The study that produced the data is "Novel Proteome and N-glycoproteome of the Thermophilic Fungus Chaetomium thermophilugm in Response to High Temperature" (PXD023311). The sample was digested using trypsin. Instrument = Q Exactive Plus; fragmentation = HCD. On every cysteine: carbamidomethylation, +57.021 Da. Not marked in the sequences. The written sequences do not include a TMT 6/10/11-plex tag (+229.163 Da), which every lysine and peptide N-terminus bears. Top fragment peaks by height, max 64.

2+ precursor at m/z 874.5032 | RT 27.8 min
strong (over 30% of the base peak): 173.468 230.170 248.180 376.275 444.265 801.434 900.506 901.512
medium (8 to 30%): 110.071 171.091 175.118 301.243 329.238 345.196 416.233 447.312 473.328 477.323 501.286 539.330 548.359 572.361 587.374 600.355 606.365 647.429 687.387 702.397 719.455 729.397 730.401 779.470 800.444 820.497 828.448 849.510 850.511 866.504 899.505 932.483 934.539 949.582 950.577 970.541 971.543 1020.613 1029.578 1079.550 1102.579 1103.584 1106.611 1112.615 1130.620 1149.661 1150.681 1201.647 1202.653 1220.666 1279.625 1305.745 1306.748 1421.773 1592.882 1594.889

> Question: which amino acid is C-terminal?
Lysine, K.

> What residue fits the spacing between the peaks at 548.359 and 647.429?
The gap equals 99.070 and corresponds to valine (V), which has a residue mass of 99.068.

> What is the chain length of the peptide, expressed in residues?
It has 13 residues.

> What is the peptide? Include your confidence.
VDGVEAVAMVTAK
Chance of being right: 0.99

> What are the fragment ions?
230.170: tag ion
376.275: y1
444.265: b2
548.359: y3
729.397: b5
329.238: b1
899.505: b7
447.312: y2
849.510: y6
970.541: b8
600.355: b4
647.429: y4
301.243: a1
501.286: b3
572.361: a4